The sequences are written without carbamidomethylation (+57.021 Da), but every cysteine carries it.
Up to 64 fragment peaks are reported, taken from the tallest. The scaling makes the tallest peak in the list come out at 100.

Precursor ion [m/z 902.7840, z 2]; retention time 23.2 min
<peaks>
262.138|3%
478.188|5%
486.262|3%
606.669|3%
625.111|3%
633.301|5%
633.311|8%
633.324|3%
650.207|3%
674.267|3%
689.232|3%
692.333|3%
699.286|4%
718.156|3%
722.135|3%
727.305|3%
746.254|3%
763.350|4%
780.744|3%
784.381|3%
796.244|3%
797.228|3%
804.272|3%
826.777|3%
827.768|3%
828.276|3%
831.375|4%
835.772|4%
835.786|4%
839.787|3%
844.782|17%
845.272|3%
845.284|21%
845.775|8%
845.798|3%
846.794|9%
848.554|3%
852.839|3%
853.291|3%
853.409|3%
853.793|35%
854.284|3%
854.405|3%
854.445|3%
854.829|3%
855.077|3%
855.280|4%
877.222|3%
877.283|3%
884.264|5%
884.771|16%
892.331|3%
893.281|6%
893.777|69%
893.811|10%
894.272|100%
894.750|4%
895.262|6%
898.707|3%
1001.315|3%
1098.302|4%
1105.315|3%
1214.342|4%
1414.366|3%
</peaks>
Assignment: T(+79.97)S(+79.97)EPDADES(+79.97)CLNAR - low
Observed mass: 1803.553 Da
Peak assignments: 633.31: y5, 831.38: y7-98, 853.79: prec-98(2+), 893.78: prec-18(2+), 894.27: prec-17(2+)

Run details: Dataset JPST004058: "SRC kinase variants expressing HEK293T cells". The origin of the sample is Homo sapiens. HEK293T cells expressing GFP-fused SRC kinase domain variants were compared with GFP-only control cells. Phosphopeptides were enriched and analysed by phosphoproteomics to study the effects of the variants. Conditions of this sample: strain: HEK293T; material: cell lysate; extract: TiO2 phosphopeptide enrichment; genotype: GFP only (control). Protease used: trypsin.